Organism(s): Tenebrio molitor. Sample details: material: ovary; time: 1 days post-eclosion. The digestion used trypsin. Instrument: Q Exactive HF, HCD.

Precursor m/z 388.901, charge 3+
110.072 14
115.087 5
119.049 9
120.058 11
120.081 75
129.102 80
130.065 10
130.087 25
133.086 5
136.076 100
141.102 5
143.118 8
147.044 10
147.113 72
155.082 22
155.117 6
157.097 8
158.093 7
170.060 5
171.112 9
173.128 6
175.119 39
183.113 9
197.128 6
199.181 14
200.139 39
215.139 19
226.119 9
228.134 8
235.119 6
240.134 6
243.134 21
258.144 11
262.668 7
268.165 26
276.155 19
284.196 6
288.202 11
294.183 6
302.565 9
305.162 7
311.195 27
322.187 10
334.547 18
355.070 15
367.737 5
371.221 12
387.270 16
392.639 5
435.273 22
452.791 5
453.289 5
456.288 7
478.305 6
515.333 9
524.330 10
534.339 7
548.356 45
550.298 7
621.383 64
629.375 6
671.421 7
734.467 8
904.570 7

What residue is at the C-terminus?
R (arginine).

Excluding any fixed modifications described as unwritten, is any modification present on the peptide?
No, none to report.

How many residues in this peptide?
The peptide has 10 residues.

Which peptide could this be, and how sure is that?
YPGLLPHVLR (99%)

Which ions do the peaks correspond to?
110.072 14 H immonium
115.087 5 ?
119.049 9 ?
120.058 11 ?
120.081 75 ?
129.102 80 ?
130.065 10 ?
130.087 25 ?
133.086 5 ?
136.076 100 Y immonium
141.102 5 ?
143.118 8 ?
147.044 10 ?
147.113 72 ?
155.082 22 ?
155.117 6 ?
157.097 8 ?
158.093 7 y1-NH3
170.060 5 ?
171.112 9 ?
173.128 6 ?
175.119 39 y1
183.113 9 ?
197.128 6 ?
199.181 14 ?
200.139 39 ?
215.139 19 ?
226.119 9 ?
228.134 8 ?
235.119 6 ?
240.134 6 ?
243.134 21 ?
258.144 11 ?
262.668 7 y4^2
268.165 26 internal-PGL
276.155 19 ?
284.196 6 internal-GLL
288.202 11 y2
294.183 6 ?
302.565 9 ?
305.162 7 ?
311.195 27 y5^2
322.187 10 ?
334.547 18 y9^3
355.070 15 ?
367.737 5 y6^2
371.221 12 ?
387.270 16 y3
392.639 5 ?
435.273 22 ?
452.791 5 y8^2
453.289 5 y8^2 13C
456.288 7 ?
478.305 6 internal-PGLLP
515.333 9 ?
524.330 10 y4
534.339 7 ?
548.356 45 ?
550.298 7 ?
621.383 64 y5
629.375 6 ?
671.421 7 ?
734.467 8 y6
904.570 7 y8